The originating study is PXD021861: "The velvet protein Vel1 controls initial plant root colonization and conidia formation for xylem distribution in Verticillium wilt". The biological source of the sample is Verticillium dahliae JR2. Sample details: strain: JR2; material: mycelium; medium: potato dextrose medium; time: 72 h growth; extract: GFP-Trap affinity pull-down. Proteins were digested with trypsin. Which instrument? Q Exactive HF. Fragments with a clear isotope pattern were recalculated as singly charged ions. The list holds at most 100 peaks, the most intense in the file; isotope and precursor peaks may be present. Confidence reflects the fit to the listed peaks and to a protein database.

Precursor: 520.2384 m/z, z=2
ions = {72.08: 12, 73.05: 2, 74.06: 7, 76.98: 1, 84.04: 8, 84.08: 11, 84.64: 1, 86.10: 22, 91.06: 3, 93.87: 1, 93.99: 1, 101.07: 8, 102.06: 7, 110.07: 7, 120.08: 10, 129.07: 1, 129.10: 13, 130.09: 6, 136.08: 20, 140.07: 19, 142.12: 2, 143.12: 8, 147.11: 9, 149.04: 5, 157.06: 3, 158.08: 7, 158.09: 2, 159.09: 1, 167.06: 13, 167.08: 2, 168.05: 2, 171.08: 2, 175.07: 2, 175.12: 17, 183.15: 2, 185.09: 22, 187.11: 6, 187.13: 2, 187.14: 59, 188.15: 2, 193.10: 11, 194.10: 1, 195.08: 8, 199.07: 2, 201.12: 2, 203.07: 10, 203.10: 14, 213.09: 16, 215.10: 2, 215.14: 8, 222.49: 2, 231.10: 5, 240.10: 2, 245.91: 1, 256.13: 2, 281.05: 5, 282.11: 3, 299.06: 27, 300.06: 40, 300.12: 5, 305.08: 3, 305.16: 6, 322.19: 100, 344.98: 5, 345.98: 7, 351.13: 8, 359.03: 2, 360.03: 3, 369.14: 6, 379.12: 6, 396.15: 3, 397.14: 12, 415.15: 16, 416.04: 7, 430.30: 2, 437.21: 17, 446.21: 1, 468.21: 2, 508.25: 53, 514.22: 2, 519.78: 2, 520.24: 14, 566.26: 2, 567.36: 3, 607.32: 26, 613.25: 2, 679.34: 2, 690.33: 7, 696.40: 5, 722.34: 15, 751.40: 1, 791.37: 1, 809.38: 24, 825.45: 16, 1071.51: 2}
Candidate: ETSDVADFR
Chance of being right: 99%
Mods: none; Molecular formula: C43H66N12O18; Mass error: +0.4 ppm; Matched intensity: 44%; Bonds covered: 7 of 8; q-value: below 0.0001
Matched peaks: [(175.12, "y1"), (322.19, "y2"), (437.21, "y3"), (508.25, "y4"), (607.32, "y5"), (722.34, "y6"), (809.38, "y7"), (231.10, "b2"), (158.09, "y1-NH3"), (305.16, "y2-NH3"), (791.37, "y7-H2O"), (213.09, "b2-H2O"), (300.12, "b3-H2O"), (415.15, "b4-H2O"), (514.22, "b5-H2O"), (102.06, "a1"), (203.10, "a2"), (175.07, "int SD-CO"), (187.11, "int DV-CO"), (203.07, "int SD"), (215.10, "int DV"), (72.08, "V immonium"), (74.06, "T immonium"), (84.04, "E-H2O immonium"), (120.08, "F immonium")]